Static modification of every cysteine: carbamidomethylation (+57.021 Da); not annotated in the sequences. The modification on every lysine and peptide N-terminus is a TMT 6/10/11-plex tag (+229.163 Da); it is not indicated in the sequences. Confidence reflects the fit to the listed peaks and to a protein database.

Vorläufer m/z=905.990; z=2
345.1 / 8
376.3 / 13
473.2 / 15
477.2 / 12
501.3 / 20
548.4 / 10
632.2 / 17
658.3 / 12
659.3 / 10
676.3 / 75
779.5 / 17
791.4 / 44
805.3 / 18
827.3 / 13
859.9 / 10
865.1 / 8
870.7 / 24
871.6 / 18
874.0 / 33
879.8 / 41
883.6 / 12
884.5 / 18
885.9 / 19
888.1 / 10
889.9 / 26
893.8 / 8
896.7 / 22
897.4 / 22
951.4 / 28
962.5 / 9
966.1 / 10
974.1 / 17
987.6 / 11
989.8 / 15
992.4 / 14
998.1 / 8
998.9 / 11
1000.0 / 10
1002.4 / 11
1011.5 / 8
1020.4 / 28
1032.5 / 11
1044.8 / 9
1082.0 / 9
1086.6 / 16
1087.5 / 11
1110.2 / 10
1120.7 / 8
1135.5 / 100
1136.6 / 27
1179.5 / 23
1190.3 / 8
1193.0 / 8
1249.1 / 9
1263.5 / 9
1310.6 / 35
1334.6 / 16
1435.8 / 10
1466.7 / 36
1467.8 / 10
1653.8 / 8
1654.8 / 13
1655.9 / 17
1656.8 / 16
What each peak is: [(1135.5, "b8"), (676.3, "y4"), (791.4, "y5"), (1466.7, "y11"), (1310.6, "y9"), (1020.4, "b7"), (1136.6, "b8 isotope"), (1179.5, "y8"), (501.3, "b3"), (632.2, "b4"), (1334.6, "b10"), (473.2, "a3"), (376.3, "y1"), (477.2, "y2"), (658.3, "y4-H2O"), (1032.5, "y7"), (1002.4, "b7-H2O"), (1467.8, "y11 isotope"), (1263.5, "b9"), (345.1, "b1")]
First choice: DGVMFQIDQATK, 0.99
Modified residues: only the fixed ones
Molecular formula: C74[13C]8H133N17[15N]2O24S
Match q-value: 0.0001
Protein's organism: Homo sapiens
Observed mass: 1809.965 Da

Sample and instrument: Biological source: Homo sapiens. Peptides were generated by digestion with trypsin. Data were collected with CID fragmentation on Orbitrap Fusion. Fragments were measured at unit resolution, so match them within 0.5 m/z.